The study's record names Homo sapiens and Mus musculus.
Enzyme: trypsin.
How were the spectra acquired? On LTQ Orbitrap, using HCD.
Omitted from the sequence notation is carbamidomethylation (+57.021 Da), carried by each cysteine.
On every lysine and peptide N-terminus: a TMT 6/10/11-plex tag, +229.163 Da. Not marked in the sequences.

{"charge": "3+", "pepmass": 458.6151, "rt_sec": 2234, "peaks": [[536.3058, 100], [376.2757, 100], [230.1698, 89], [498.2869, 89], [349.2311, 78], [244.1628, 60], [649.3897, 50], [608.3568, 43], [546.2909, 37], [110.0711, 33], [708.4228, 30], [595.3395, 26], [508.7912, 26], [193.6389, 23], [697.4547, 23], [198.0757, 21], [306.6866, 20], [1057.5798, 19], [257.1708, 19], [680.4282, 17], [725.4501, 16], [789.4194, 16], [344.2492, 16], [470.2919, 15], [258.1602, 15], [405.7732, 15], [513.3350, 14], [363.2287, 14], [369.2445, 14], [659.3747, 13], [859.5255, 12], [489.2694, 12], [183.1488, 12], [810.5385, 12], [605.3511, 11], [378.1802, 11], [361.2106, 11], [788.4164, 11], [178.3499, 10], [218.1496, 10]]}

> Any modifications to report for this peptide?
No modifications to list.

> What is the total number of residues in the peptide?
It has 7 residues.

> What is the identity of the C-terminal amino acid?
K = lysine.

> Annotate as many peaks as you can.
- b1++, 193.6389
- intact tag, 230.1698
- b2++, 258.1602
- b3++, 306.6866
- b4++, 363.2287
- y1, 376.2757
- b2-NH3, 498.2869
- y2, 536.3058
- b3-NH3, 595.3395
- y3, 649.3897
- a4, 697.4547
- b4-NH3, 708.4228
- b4, 725.4501
- y5, 859.5255

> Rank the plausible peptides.
REPIICK (near certain)

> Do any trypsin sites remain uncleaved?
1, namely after R1.

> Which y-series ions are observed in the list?
y1, y2, y3 and y5.

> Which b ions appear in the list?
b1, b2, b3 and b4.

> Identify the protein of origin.
Isocitrate dehydrogenase [NADP], mitochondrial (IDH2, P48735, Homo sapiens), residues 149 to 155 (not unique: other genes encoding it, 1).